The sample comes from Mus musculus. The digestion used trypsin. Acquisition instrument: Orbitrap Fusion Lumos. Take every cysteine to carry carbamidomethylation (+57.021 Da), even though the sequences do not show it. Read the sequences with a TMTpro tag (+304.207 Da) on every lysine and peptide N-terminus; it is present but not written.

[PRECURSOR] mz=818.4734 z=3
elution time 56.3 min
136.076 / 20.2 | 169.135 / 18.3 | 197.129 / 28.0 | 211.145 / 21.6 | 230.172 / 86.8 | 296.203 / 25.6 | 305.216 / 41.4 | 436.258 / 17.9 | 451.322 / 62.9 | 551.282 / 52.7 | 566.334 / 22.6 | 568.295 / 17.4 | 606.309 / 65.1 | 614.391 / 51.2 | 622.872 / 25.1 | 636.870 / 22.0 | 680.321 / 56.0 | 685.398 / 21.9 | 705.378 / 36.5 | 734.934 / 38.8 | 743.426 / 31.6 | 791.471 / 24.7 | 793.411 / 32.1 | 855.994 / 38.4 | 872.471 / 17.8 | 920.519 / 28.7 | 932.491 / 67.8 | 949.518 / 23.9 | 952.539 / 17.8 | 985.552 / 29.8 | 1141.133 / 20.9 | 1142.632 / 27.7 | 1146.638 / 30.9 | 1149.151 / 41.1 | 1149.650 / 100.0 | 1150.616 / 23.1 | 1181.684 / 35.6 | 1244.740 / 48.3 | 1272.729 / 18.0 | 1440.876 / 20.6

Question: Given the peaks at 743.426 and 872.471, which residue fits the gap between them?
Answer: The residue mass of glutamate (E) is 129.043, which matches the gap of 129.045.

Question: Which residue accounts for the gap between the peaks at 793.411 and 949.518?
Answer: The residue mass of arginine (R) is 156.101, which matches the gap of 156.107.

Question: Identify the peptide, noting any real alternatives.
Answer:
#1 MDELRPLIPVLEEYK | 0.99

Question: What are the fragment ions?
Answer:
m/z 136.076: imm(Y)
m/z 169.135: int PV-CO
m/z 197.129: int PV
m/z 211.145: int PL
m/z 305.216: whole tag
m/z 436.258: b1
m/z 451.322: y1
m/z 551.282: b2
m/z 614.391: y2
m/z 636.870: b8(2+)
m/z 680.321: b3
m/z 685.398: b9(2+)
m/z 734.934: b10(2+)
m/z 743.426: y3
m/z 791.471: b11(2+)
m/z 793.411: b4
m/z 855.994: b12(2+)
m/z 872.471: y4
m/z 920.519: b13(2+)
m/z 932.491: b5-NH3
m/z 949.518: b5
m/z 985.552: y5
m/z 1142.632: b7-NH3
m/z 1181.684: y7
m/z 1244.740: a8
m/z 1272.729: b8

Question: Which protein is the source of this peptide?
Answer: Noelin (Olfm1, O88998), residues 158 to 172.

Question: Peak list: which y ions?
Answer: y1, y2, y3, y4, y5 and y7.

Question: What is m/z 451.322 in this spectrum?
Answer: m/z: 451.322 | Ion: y1 | Description: the last residue (K), charge 1+